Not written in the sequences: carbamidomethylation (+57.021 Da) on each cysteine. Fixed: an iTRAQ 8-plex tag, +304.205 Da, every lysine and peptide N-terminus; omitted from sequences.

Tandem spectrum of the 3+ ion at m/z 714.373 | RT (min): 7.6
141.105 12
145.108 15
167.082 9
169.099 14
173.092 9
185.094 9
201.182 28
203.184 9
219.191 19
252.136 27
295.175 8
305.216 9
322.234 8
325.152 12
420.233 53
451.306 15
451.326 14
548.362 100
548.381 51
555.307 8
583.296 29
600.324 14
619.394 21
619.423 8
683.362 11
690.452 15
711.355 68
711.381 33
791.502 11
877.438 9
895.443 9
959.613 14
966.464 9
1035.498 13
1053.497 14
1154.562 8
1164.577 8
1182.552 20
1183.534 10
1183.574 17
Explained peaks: y2 at 548.362 | b3 at 711.355 | b1 at 420.233 | b2 at 583.296 | y3 at 619.394 | b8 at 1182.552 | y4 at 690.452 | b7 at 1053.497 | y1 at 451.326 | b7-18 at 1035.498 | y5 at 791.502 | a3 at 683.362 | b5-18 at 877.438 | b6 at 966.464 | internal-AT at 173.092 | b5 at 895.443 | a2 at 555.307
Candidate sequences:
* DYQPSASEPATAAPK, probability 99%
Formula: C80[13C]14H149N23[15N]2O31 | Share of listed intensity explained: 54% | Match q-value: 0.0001 | Order not shown by the fragments: P4-S5, P9-A10

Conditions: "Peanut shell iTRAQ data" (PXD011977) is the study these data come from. Sampled organism(s): Arachis hypogaea. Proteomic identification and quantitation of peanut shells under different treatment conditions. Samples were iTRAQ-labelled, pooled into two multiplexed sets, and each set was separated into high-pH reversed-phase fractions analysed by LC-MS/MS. Cleavage enzyme: trypsin. Recorded on TripleTOF 5600.